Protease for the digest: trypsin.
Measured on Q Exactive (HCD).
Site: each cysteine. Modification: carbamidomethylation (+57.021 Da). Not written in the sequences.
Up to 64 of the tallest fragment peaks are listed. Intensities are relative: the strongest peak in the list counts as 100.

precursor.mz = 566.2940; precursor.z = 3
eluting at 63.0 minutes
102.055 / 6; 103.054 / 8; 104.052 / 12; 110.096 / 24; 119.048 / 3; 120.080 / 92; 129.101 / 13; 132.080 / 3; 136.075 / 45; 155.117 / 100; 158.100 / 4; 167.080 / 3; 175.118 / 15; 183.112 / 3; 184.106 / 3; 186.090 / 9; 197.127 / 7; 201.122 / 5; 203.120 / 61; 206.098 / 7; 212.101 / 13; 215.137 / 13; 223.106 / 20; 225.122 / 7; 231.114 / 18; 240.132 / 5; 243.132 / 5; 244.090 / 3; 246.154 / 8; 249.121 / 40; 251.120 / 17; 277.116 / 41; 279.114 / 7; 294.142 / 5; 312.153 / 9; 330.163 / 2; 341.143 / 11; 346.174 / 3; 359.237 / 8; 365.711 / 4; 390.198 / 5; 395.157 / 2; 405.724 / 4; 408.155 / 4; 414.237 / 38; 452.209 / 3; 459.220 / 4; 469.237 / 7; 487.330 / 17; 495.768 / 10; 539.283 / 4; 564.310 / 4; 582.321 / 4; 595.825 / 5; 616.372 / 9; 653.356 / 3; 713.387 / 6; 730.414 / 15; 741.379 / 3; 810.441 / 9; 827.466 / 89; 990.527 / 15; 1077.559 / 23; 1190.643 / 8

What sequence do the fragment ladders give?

Neutral precursor mass: 1695.860 Da, from m/z 566.2940 at charge 3+.

y series, read from the C-terminus, beginning at water plus a proton (19.018):
y1 175.118: +156.100 = R
y2 246.154: +71.036 = A
y3 359.237: +113.083 = L/I
y4 487.330: +128.093 = K
y5 616.372: +129.042 = E
y6 730.414: +114.042 = N
y7 827.466: +97.052 = P
y8 990.527: +163.061 = Y
y9 1077.559: +87.032 = S
y10 1190.643: +113.084 = L/I
Delta (MH+ - last y): 506.22 = a gap (residues unknown)

Together the steps give <gap 506.22>LSYPNEKLAR, with each open stretch written as its mass. L is written for L/I.

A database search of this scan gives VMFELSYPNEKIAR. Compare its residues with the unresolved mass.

The gap of 506.22 is VMFE, calculated 506.220.
Whole peptide: calculated 1695.865 Da, measured 1695.860.

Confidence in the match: 0.99
Annotated peaks: immonium E = 102.055 | immonium M = 104.052 | immonium F = 120.080 | immonium Y = 136.075 | y1 = 175.118 | LS-H2O internal = 183.112 | PN-CO internal = 184.106 | LS internal = 201.122 | a2 = 203.120 | PN internal = 212.101 | EL-CO internal = 215.137 | EL-H2O internal = 225.122 | b2 = 231.114 | EL internal = 243.132 | NE internal = 244.090 | y2 = 246.154 | FE-CO internal = 249.121 | MF-CO internal = 251.120 | FE internal = 277.116 | MF internal = 279.114 | ELS-H2O internal = 312.153 | ELS internal = 330.163 | PNE internal = 341.143 | y3 = 359.237 | y6^2 = 365.711 | FEL internal = 390.198 | y7-NH3^2 = 405.724 | MFE internal = 408.155 | y7^2 = 414.237 | PNEK internal = 469.237 | y4 = 487.330 | y8^2 = 495.768 | y9^2 = 539.283 | PNEKI internal = 582.321 | y10^2 = 595.825 | y5 = 616.372 | PNEKIA internal = 653.356 | y6-NH3 = 713.387 | y6 = 730.414 | y7-NH3 = 810.441 | y7 = 827.466 | y8 = 990.527 | y9 = 1077.559 | y10 = 1190.643